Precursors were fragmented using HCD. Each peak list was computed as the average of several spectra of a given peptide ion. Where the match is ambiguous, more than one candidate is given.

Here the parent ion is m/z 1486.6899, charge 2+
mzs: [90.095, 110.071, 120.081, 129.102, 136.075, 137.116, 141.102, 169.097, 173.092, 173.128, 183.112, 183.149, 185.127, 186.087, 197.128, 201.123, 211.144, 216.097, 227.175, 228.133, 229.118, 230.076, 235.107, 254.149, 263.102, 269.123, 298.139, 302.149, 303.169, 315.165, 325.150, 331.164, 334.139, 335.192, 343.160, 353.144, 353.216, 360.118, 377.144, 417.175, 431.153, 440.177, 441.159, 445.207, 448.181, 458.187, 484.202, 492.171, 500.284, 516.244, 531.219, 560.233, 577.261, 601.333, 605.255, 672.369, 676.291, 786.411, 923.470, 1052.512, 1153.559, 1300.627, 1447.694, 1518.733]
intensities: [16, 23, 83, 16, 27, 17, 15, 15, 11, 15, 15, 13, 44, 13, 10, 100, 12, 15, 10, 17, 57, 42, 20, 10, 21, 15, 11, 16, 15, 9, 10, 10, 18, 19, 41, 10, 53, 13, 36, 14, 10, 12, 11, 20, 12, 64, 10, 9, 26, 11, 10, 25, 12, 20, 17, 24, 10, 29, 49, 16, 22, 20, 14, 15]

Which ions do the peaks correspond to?
immonium H 110.071
immonium F 120.081
immonium Y 136.075
internal-PA-CO 141.102
internal-PA 169.097
internal-AT 173.092
y1 185.127
internal-NA 186.087
a2 201.123
internal-LN 228.133
b2 229.118
internal-ND 230.076
internal-DF-CO 235.107
internal-DF 263.102
a3 315.165
b3-H2O 325.150
internal-DFA 334.139
b3 343.160
y3 353.216
internal-NDF 377.144
b4-H2O 440.177
b4-NH3 441.159
internal-NDFA 448.181
b4 458.187
y4 500.284
a5 577.261
y5 601.333
b5 605.255
y6 672.369
b6 676.291
y7 786.411
y8 923.470
y9 1052.512
y10 1153.559
y11 1300.627
y12 1447.694
y13 1518.733

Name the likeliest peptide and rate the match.
DLNDFATVNATYEAFFTEHNATFPAR(+10.01) 99%

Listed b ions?
b2, b3, b4, b5 and b6.

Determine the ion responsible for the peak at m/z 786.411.
That peak, m/z 786.411, is y7: the last 7 residues (NATFPAR), charge 1+.

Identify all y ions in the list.
y1, y3, y4, y5, y6, y7, y8, y9, y10, y11, y12 and y13.